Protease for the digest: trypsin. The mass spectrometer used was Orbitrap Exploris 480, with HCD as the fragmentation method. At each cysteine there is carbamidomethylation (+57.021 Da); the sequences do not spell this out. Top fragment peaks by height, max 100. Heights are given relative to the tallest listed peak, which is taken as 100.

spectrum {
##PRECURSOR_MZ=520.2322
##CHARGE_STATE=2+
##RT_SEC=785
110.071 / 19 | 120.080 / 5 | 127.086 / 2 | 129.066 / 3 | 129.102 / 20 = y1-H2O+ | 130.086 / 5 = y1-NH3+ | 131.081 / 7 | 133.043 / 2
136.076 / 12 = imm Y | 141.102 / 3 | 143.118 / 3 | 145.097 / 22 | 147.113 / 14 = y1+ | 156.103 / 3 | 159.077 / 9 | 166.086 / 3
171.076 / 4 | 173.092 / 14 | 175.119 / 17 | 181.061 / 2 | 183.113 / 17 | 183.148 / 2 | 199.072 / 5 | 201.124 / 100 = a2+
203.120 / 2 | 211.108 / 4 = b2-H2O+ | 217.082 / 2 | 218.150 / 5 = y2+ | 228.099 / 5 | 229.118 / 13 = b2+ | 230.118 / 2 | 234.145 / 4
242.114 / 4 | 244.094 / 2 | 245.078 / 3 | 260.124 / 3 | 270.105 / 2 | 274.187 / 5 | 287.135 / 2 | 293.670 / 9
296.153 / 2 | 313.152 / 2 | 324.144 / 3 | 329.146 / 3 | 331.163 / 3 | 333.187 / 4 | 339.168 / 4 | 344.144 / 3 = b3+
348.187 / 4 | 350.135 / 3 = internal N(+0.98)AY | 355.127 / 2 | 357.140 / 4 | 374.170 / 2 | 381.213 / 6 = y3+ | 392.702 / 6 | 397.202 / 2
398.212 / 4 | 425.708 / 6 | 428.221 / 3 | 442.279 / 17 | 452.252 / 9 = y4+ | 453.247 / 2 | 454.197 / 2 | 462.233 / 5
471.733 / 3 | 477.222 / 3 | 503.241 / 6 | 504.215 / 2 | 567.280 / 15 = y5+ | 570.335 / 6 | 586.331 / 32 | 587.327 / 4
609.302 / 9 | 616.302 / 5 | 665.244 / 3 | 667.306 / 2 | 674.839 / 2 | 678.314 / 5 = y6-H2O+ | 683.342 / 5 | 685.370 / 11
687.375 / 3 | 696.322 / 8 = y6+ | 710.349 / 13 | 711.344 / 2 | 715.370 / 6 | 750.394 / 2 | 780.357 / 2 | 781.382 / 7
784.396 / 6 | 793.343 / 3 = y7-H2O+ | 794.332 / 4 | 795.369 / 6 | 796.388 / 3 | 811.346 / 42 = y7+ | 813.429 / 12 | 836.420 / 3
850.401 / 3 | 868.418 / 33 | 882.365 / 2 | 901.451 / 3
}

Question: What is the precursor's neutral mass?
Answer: Using (m/z − 1.00728) × 2, the mass is 1038.450 Da.

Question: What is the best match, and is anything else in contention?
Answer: DIDEN(+0.98)AYAK
Chance of being right: 0.99
Also possible: nothing close

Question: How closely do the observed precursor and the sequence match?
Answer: Calc. m/z 520.2326, error -0.7 ppm.

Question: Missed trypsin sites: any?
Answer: There are none.